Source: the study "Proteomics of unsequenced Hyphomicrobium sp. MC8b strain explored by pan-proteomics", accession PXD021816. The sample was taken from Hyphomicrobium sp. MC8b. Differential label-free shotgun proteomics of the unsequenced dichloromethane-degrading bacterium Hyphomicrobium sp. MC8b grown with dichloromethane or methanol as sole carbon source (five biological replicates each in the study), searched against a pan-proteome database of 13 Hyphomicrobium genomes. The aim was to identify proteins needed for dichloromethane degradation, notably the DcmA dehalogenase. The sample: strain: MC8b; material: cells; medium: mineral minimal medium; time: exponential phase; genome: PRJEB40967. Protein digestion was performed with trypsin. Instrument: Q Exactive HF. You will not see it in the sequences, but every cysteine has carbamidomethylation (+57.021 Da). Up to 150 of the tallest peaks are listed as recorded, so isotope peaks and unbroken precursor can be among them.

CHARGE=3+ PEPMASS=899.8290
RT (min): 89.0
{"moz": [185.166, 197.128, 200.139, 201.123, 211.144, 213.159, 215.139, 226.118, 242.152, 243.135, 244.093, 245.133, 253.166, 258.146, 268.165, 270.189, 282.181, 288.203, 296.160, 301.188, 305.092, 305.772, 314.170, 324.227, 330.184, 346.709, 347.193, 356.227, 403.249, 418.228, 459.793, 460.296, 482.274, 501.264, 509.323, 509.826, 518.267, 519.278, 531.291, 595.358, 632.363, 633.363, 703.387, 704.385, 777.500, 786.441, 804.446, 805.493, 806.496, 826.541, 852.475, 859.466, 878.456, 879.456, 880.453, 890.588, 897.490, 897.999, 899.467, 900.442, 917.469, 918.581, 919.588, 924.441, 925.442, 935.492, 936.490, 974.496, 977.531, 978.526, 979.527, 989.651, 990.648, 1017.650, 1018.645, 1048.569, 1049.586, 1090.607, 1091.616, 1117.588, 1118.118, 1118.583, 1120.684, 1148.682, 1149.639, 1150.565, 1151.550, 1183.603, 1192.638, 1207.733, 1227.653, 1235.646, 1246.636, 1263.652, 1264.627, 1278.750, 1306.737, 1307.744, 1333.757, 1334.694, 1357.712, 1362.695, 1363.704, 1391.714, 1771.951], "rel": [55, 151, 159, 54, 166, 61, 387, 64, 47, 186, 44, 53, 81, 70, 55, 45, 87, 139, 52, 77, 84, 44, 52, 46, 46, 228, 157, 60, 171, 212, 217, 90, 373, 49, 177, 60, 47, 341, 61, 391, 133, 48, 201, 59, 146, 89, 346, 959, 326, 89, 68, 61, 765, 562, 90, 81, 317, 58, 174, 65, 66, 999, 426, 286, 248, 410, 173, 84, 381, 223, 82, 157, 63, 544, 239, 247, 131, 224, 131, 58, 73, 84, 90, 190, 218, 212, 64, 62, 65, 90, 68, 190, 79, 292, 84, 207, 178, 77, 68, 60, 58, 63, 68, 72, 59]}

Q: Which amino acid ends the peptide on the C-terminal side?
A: Lysine, i.e. K.

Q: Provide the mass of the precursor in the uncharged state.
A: Take the m/z, subtract 1.00728, multiply what remains by 3, and you get 2696.465 Da.

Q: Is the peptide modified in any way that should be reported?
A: The answer is no.

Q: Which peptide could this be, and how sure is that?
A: LRPDLPIIVMSAQNTLMTALTAAEK
How sure: very strong, 99%

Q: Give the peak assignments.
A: 185.166 internal IV-CO, 197.128 internal TL-H2O, 211.144 internal LP, 213.159 internal IV, 215.139 internal TL, 245.133 internal LM, 253.166 b2-NH3, 258.146 y2-H2O, 270.189 b2, 324.227 internal LPI, 346.709 b6 2+, 347.193 y3, 403.249 b7 2+, 418.228 y4, 459.793 b8 2+, 460.296 b8 2+ isotope, 482.274 b4, 501.264 y5-H2O, 509.323 b9 2+, 509.826 b9 2+ isotope, 519.278 y5, 595.358 b5, 632.363 y6, 633.363 y6 isotope, 703.387 y7, 704.385 y7 isotope, 777.500 a7, 786.441 y8-H2O, 804.446 y8, 805.493 b7, 806.496 b7 isotope, 890.588 a8, 917.469 y9-H2O, 918.581 b8, 919.588 b8 isotope, 935.492 y9, 936.490 y9 isotope, 989.651 a9, 990.648 a9 isotope, 1017.650 b9, 1018.645 b9 isotope, 1048.569 y10, 1148.682 b10, 1149.639 y11, 1246.636 y12-NH3, 1263.652 y12, 1306.737 b12, 1307.744 b12 isotope, 1391.714 y13

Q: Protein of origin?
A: DNA-binding transcriptional regulator NtrC (ntrC, A0A1I7NWL1, Hyphomicrobium facile), residues 72 to 96.

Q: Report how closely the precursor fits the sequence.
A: The m/z should be 899.8274 in theory, so the error is +1.7 ppm.

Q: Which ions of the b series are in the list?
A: b2, b4, b5, b6, b7, b8, b9, b10 and b12.